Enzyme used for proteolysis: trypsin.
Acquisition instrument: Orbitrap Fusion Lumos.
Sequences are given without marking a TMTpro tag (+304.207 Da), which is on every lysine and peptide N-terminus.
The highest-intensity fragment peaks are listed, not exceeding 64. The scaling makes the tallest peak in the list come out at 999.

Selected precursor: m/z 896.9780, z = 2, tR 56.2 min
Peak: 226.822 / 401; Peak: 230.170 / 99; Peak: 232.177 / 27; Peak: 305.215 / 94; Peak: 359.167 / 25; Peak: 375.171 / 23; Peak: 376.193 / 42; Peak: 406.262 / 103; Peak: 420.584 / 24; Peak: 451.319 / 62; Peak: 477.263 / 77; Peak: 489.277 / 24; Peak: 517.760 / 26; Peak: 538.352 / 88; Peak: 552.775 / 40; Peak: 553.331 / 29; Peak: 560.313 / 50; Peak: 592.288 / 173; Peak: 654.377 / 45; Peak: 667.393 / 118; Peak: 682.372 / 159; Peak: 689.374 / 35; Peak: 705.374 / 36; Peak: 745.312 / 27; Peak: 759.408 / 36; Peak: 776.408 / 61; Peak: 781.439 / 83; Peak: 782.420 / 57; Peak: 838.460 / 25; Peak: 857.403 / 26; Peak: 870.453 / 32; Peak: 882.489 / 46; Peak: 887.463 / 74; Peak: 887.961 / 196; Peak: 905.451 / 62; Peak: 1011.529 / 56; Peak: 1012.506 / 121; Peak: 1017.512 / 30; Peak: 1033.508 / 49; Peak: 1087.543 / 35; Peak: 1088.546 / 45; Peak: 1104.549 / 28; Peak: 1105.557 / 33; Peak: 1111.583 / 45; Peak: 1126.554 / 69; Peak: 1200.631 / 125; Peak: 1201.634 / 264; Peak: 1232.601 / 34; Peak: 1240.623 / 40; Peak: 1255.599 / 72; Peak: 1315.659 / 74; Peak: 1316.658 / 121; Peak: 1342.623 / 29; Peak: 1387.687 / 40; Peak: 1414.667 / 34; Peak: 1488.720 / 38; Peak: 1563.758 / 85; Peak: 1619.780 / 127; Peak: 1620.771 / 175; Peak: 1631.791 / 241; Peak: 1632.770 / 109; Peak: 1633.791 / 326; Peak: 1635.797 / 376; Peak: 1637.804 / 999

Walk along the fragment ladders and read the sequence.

The precursor at m/z 896.9780, charge 2+, has a neutral mass of 1791.941 Da.

y ions, from the C-terminus, starting at water plus a proton (19.018):
y1 451.319: +432.301 = K(+304.21)
y2 538.352: +87.033 = S
y3 667.393: +129.041 = E
y4 782.420: +115.027 = D
y6 1012.506: +230.086 = a gap that could be E + T
y7 1111.583: +99.077 = V
y8 1240.623: +129.040 = E
y9 1387.687: +147.064 = F
From the last y ion to the intact peptide (MH+): 405.26 = T with the terminal +304.21

b series read N-terminus first; origin at a proton (1.007):
b1 406.262: +405.255 = T with the terminal +304.21
b2 553.331: +147.069 = F
b3 682.372: +129.041 = E
b4 781.439: +99.067 = V
b5 882.489: +101.050 = T
b6 1011.529: +129.040 = E
b7 1126.554: +115.025 = D
b8 1255.599: +129.045 = E
b9 1342.623: +87.024 = S
MH+ minus water minus the last b ion: 432.32 = K(+304.21)

The peptide in the match is TFEVTEDESK, at 1791.939 Da by calculation.

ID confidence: very high, 99%
Assigned peaks: 305.215 whole tag, 406.262 b1, 451.319 y1, 538.352 y2, 553.331 b2, 654.377 a3, 667.393 y3, 682.372 b3, 781.439 b4, 782.420 y4, 882.489 b5, 887.961 precursor-H2O²⁺, 1011.529 b6, 1012.506 y6, 1111.583 y7, 1126.554 b7, 1240.623 y8, 1255.599 b8, 1342.623 b9, 1387.687 y9
Another precursor seems to contribute: GDDLAEQAQALSNR (2+), giving 376.193 y3, 477.263 b2, 489.277 y4, 560.313 y5, 592.288 b3, 705.374 b4, 759.408 y7, 776.408 b5, 887.463 y8, 905.451 b6, 1033.508 b7, 1087.543 y10, 1104.549 b8, 1200.631 y11, 1232.601 b9, 1315.659 y12